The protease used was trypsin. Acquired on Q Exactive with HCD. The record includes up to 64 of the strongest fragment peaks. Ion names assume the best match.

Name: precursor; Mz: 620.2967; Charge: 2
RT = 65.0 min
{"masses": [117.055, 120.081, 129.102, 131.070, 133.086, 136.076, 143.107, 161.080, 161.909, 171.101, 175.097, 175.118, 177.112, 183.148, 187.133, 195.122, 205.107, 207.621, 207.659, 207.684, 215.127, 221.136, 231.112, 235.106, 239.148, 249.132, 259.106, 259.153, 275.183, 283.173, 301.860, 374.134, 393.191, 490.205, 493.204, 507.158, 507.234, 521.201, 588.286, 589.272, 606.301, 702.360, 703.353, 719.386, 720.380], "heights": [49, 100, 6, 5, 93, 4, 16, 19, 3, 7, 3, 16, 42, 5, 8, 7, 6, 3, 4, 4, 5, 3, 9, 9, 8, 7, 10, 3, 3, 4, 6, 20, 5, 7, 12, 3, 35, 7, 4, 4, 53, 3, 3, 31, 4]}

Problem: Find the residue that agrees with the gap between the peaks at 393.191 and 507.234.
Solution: That is a gap of 114.043, so it matches asparagine (N) (residue mass 114.043).

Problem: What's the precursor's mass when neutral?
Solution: Mass (neutral) 1238.579 Da, computed as (m/z − 1.00728) × 2.

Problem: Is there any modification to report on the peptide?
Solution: Yes, this peptide has cyclisation to pyroglutamate on the N-terminus.

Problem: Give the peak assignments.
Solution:
120.081 → imm F
606.301 → y5
507.234 → y4
719.386 → y6
374.134 → b3
175.118 → y1
493.204 → a4
259.106 → b2
231.112 → a2
490.205 → y4-17
521.201 → b4
393.191 → y3
589.272 → y5-17
588.286 → y5-18
702.360 → y6-17

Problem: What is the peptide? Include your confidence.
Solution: (pyro)-QFDFLVNSMR
ID confidence: 99%

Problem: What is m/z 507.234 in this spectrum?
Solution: m/z 507.234 is y4: the last 4 residues (NSMR), charge 1+.

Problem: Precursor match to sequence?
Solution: Calculated m/z 620.2950 implies an error of +2.8 ppm.

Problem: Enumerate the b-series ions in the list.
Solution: b2, b3 and b4.